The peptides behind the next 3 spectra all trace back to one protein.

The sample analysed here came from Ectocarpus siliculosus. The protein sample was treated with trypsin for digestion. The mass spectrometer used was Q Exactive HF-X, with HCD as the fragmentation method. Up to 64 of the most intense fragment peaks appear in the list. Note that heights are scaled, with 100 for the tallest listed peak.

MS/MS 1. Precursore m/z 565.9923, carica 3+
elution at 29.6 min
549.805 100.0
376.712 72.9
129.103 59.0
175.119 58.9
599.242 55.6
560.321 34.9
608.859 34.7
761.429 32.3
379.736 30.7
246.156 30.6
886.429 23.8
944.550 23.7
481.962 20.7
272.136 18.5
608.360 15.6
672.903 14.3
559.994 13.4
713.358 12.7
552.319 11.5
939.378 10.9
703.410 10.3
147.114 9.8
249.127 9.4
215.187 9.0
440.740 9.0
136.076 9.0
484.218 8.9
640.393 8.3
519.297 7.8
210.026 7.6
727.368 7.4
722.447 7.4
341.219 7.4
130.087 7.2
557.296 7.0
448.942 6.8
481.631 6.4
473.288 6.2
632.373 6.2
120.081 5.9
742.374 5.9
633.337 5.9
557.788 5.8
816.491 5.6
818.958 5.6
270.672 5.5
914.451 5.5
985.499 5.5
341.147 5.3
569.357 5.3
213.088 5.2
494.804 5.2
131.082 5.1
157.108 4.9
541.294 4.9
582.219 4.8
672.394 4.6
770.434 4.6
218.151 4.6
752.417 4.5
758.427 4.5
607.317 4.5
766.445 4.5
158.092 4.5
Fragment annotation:
157.11 → b(2)++
158.09 → y(1)-NH3
175.12 → y(1)
270.67 → b(4)++
272.14 → y(2)-H2O
341.15 → PDQ internal
376.71 → b(6)++
440.74 → b(7)++
559.99 → parent-H2O+++
560.32 → parent-NH3+++
632.37 → y(5)
703.41 → y(6)
752.42 → b(6)
761.43 → b(13)++
770.43 → y(13)++
816.49 → y(7)
944.55 → y(8)
Sequence: RRLNPDQLAIKTDR [high, 99%]

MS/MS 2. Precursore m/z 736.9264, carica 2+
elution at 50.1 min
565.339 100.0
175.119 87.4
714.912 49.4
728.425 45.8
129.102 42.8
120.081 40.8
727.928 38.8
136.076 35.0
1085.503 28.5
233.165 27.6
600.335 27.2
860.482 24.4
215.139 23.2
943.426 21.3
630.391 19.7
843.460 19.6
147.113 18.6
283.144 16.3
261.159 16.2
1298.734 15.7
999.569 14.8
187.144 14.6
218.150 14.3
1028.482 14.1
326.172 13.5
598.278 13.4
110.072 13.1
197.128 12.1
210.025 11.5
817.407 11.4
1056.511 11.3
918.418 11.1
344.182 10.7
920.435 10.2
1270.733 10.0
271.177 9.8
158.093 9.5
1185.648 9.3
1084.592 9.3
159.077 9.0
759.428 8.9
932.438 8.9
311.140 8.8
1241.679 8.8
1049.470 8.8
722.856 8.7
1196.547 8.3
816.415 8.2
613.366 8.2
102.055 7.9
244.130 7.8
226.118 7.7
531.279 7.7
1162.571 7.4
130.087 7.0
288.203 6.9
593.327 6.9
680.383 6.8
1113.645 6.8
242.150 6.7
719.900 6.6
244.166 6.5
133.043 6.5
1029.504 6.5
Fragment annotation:
102.06 → Imm-E
158.09 → y(1)-NH3
175.12 → y(1)
187.14 → a(2)
197.13 → b(2)-H2O
215.14 → b(2)
242.15 → LQ internal
271.18 → y(2)-NH3
288.20 → y(2)
326.17 → b(3)-H2O
344.18 → b(3)
565.34 → y(9)++
593.33 → b(10)++
613.37 → b(5)
630.39 → y(5)
680.38 → y(11)++
727.93 → parent-H2O++
728.43 → parent-H2O++ isotope
759.43 → y(6)
843.46 → b(7)
860.48 → y(7)
999.57 → y(8)-NH3
1084.59 → b(9)
1185.65 → b(10)
1241.68 → y(10)-NH3
1270.73 → a(11)
1298.73 → b(11)
Sequence: LTELRTELQTLR [high, 99%]

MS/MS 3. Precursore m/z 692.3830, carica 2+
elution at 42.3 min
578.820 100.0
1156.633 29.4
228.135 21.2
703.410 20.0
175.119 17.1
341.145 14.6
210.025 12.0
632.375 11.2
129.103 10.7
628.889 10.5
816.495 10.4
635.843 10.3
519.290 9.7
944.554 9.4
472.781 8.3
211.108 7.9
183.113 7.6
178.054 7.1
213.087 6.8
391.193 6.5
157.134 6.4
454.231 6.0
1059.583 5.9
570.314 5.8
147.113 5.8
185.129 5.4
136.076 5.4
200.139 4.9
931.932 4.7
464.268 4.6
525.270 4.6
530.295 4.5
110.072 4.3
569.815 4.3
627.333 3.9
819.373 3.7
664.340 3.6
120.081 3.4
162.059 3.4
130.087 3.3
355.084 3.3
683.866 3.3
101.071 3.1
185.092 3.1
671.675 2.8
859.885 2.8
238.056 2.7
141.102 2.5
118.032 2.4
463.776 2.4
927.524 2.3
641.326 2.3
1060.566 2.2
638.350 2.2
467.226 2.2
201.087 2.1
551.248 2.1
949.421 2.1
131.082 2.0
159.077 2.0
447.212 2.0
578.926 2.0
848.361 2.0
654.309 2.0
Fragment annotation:
101.07 → Imm-Q
157.13 → LA-CO internal
175.12 → y(1)
185.09 → PD-CO internal
185.13 → LA internal
200.14 → a(2)
211.11 → b(2)-NH3
213.09 → PD internal
228.14 → b(2)
341.15 → PDQ internal
391.19 → y(3)
454.23 → PDQL internal
463.78 → y(8)-H2O++
464.27 → y(8)-NH3++
472.78 → y(8)++
519.29 → y(4)
525.27 → PDQLA internal
530.30 → y(9)++
551.25 → b(5)-NH3
569.82 → y(10)-H2O++
570.31 → y(10)-H2O++ isotope
578.82 → y(10)++
627.33 → y(11)-NH3++
632.38 → y(5)
635.84 → y(11)++
638.35 → PDQLAI internal
683.87 → parent-NH3++
703.41 → y(6)
816.50 → y(7)
927.52 → y(8)-NH3
944.55 → y(8)
1059.58 → y(9)
1156.63 → y(10)
Sequence: LNPDQLAIKTDR [high, 99%]

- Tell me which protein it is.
  Ribosomal protein L35, isoform CRA_b (Esi_0026_0025, D8LJI2).

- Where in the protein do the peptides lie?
  LTELRTELQTLR (21-32), RRLNPDQLAIKTDR (93-106), LNPDQLAIKTDR (95-106).

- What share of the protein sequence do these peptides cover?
  26 of 123 residues (21%).